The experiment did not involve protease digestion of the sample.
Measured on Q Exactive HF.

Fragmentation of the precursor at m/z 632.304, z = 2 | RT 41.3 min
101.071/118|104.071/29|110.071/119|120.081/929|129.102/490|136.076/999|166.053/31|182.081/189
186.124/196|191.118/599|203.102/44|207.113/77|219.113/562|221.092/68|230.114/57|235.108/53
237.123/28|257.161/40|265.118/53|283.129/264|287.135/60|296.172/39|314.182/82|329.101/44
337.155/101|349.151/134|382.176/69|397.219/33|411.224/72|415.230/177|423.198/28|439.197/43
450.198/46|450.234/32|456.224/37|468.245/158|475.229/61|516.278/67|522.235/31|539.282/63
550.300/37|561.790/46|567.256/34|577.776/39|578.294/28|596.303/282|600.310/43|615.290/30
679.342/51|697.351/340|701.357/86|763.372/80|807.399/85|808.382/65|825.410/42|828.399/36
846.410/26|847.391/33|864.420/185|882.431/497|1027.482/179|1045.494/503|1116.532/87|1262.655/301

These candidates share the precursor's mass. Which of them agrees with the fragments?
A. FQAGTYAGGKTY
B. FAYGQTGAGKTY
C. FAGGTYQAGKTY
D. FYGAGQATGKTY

The peptide is FAYGQTGAGKTY (B). Series b and y, matched ions: 6 for A, 15 for B, 8 for C and 7 for D.

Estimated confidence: 0.99
Fragment annotation:
imm Y	136.08
imm F	120.08
a_2	191.12
b_2	219.11
y_10	1045.49
y_9	882.43
y_7	697.35
y_6	596.30
y_2	283.13
internal GK	186.12
y_1	182.08
y_9-H2O	864.42
y_10-H2O	1027.48
y_4	468.25
internal YGQ	349.15
imm Q	101.07
y_11	1116.53
y_8-H2O	807.40
internal GAGK	314.18
internal AY-CO	207.11
y_3	411.22
b_3	382.18
internal YG	221.09
y_8-NH3	808.38
y_5	539.28
internal GQT	287.14
internal QT	230.11
y_2-H2O	265.12
internal AY	235.11
y_7-H2O	679.34
internal YGQT	450.20
b_4	439.20
y_8	825.41
internal AGK	257.16
b_5	567.26
y_4-H2O	450.23
y_6-H2O	578.29